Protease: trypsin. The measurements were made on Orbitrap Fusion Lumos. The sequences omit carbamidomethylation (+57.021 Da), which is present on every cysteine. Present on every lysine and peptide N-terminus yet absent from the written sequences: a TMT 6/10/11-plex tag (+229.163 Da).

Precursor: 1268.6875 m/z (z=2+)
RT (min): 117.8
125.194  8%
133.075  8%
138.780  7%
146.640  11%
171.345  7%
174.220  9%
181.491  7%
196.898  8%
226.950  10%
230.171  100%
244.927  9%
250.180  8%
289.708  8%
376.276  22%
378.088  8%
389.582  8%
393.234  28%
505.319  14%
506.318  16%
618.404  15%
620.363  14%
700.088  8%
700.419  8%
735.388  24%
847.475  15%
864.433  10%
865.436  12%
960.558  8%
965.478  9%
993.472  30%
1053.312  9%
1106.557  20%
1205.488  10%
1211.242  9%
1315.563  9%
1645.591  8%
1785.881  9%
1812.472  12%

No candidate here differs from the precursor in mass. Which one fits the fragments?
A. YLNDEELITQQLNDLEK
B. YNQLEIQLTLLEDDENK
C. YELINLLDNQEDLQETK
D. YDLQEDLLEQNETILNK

The answer is A. Count of matched b and y ions: 12 for A, 2 for B, 2 for C and 4 for D.

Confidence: 0.99
Peaks accounted for: 230.17 is tag ion; 376.28 is y1; 393.23 is b1; 505.32 is y2; 506.32 is b2; 618.40 is y3; 620.36 is b3; 735.39 is b4; 847.48 is y5; 864.43 is b5; 960.56 is y6; 965.48 is a6; 993.47 is b6; 1106.56 is b7